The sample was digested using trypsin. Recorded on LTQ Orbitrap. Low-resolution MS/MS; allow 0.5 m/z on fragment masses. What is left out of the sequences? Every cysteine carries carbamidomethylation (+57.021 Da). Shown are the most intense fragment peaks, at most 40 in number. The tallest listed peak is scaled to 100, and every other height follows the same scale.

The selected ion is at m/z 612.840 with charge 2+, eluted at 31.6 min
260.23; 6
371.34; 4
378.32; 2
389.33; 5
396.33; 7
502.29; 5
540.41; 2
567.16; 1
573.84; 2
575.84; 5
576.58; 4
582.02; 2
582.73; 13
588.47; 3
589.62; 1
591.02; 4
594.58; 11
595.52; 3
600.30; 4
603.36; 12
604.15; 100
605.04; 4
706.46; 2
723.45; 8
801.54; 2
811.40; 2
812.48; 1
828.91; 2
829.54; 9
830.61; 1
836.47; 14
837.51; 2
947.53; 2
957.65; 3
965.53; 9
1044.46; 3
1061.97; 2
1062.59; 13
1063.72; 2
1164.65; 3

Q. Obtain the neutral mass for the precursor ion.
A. 1223.665 Da; that is (m/z − 1.00728) times 2.

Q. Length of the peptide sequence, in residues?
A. 10 residues in total.

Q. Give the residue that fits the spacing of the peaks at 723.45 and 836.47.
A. The spacing comes out at 113.02. That corresponds to leucine or isoleucine (L/I), residue mass 113.08.

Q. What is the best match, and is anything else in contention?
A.
- R[Label:13C(6)]PEIPTEQSR[Label:13C(6)] | 0.99

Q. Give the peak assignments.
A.
260.23	b2
371.34	b3-18
389.33	b3
396.33	y3
502.29	b4
604.15	parent-18^2
723.45	y6
829.54	b7
830.61	b7 iso1
836.47	y7
837.51	y7 iso1
947.53	y8-18
957.65	b8
965.53	y8
1062.59	y9
1063.72	y9 iso1

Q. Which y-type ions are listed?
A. y3, y6, y7, y8 and y9.

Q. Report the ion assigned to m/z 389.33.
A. m/z 389.33, ion b3, the first 3 residues (RPE), charge 1+.

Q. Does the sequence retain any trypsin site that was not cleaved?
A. No missed sites.

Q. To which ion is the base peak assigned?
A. m/z 604.15 is labelled parent-18^2, which refers to the whole peptide after loss of water.